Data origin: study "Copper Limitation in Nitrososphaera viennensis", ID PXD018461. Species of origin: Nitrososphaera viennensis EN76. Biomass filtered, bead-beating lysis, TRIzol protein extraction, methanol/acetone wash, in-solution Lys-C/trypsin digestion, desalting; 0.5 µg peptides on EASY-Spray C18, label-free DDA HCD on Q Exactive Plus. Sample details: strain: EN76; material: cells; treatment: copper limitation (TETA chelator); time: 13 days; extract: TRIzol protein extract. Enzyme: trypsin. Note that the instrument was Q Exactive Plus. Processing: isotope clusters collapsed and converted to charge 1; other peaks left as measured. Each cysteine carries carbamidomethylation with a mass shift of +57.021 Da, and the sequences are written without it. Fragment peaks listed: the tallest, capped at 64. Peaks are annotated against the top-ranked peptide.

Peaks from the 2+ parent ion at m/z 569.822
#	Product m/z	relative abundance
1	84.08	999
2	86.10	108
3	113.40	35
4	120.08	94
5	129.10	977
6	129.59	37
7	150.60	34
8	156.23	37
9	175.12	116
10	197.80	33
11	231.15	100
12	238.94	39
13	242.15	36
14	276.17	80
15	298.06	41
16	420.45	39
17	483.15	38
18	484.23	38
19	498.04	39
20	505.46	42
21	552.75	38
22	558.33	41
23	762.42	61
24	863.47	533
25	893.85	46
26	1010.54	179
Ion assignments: y1+ 175.12; y5+ 558.33; y7+ 762.42; y8+ 863.47; y9+ 1010.54; b2+ 276.17; K-NH3 immonium 84.08; F immonium 120.08
Proposed sequence: KFTGFANVVR
ID confidence: 99%
Mods: none
Formula: C53H83N15O13
Calculated monoisotopic mass: 1137.6295 Da
Share of listed intensity explained: 54%
Bond coverage: 5 of 9
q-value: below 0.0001
Protein match: Nickel pincer cofactor biosynthesis protein LarC (NVIE_013770, A0A060HR12)
Protein positions: 240-249
Taxon: Nitrososphaera viennensis
Neutral mass: 1137.629 Da
Order taken from the database: G4-F5, A6-V9